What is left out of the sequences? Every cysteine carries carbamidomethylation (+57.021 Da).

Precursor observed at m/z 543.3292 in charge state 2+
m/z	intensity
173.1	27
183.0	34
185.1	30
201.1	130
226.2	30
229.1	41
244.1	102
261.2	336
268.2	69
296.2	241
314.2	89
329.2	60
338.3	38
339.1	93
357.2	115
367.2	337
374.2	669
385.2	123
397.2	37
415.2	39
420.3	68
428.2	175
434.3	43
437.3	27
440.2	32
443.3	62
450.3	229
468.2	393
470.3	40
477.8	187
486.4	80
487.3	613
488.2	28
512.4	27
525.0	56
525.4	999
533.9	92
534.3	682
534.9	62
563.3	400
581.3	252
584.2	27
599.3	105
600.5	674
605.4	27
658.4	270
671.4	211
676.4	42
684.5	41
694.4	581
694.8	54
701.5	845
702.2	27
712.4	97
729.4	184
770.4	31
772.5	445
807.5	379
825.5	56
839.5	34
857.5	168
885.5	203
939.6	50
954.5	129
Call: LAVTTATAPLK
How sure: near certain, 98%
Could also be: none in contention
Monoisotopic mass: 1084.6492 Da; Error: -4.9 ppm; Intensity explained: 35%; Backbone bonds with an ion: 6 of 10; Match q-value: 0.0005; Protein match: Uncharacterized protein (AB1Y20_010607, A0AB34IRJ4); Residues: 140-150; Species: Prymnesium parvum; Neutral mass: 1084.644 Da; Order not fixed by the main ion series: L1-A2, V3-T4, A6-T7, P9-L10
Interpreted peaks: y7 701.5; p-H2O(2+) 534.3; y6 600.5; b5-H2O 468.2; b4-H2O 367.2; b7 658.4; b8 729.4; y4 428.2; y10-H2O 954.5; b4 385.2; y3 357.2; b5 486.4; b10 939.6; y7-NH3 684.5; b2 185.1; y5-NH3 512.4

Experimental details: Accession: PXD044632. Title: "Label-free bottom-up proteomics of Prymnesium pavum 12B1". The analysed material came from Prymnesium parvum. Sample details: strain: 12B1; material: lyophilized cell pellet; extract: tryptic peptides (urea/SDS lysate). Protein cleavage by trypsin. The fragmentation method was CID, and the measurements were made on Orbitrap Fusion. Fragment tolerance: 0.5 m/z.